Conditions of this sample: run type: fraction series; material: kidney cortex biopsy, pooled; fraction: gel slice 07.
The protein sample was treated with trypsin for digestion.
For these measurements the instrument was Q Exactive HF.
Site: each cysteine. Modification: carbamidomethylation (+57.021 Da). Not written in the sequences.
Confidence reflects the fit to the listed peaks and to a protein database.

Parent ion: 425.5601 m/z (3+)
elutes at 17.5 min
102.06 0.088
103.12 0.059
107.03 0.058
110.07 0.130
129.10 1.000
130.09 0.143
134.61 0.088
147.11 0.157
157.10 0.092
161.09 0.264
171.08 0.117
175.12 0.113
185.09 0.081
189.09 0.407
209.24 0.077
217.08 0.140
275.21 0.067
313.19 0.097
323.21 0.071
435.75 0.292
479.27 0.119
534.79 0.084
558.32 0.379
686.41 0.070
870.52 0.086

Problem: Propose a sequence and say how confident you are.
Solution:
#1 TSESPSKPGEKK [0.90]

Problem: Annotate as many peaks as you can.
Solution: 102.06 is immonium E, 129.10 is y1-H2O, 130.09 is y1-NH3, 147.11 is y1, 157.10 is internal-SP-CO, 161.09 is a2, 171.08 is b2-H2O, 185.09 is internal-SP, 189.09 is b2, 217.08 is internal-SE, 275.21 is y2, 313.19 is internal-PSK, 435.75 is y8++, 479.27 is y9++, 534.79 is y10-H2O++, 558.32 is y5, 686.41 is y6, 870.52 is y8

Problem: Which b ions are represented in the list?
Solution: b2.

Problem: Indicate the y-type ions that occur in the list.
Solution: y1, y2, y5, y6, y8 and y9.

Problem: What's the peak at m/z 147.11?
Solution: Ion: y1. m/z: 147.11. Corresponds to the last residue (K), charge 1+.

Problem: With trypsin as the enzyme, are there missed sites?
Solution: The enzyme failed to cut after K11, giving a count of 1.